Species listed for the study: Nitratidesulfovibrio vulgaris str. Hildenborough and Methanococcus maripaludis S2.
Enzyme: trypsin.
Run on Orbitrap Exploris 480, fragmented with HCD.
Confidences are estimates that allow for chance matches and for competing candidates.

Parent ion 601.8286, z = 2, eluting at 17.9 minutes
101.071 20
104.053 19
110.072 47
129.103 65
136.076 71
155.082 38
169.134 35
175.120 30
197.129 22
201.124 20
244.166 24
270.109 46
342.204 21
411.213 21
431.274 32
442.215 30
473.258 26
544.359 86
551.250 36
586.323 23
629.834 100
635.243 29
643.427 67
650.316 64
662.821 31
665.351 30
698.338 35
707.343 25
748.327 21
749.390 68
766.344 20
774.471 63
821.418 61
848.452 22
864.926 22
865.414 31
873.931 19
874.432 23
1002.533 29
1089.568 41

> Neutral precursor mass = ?
1201.643 Da = 2 × (m/z − 1.00728).

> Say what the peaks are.
104.053: Imm-M, 129.103: y1-H2O, 201.124: b2, 473.258: y9++, 551.250: y5, 586.323: y6-CH4SO, 650.316: y6, 749.390: y7, 848.452: y8, 1002.533: y10, 1089.568: y11

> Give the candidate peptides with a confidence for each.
{"ISGPVVVAEGM(ox)K": "secure"}
Probable co-eluting peptide: EAEHGEIVKPDHAYVAPGDSQMVLQKR/5 at m/z 601.71, with 175.120: y1, 431.274: y3, 544.359: y4, 643.427: y5, 774.471: y6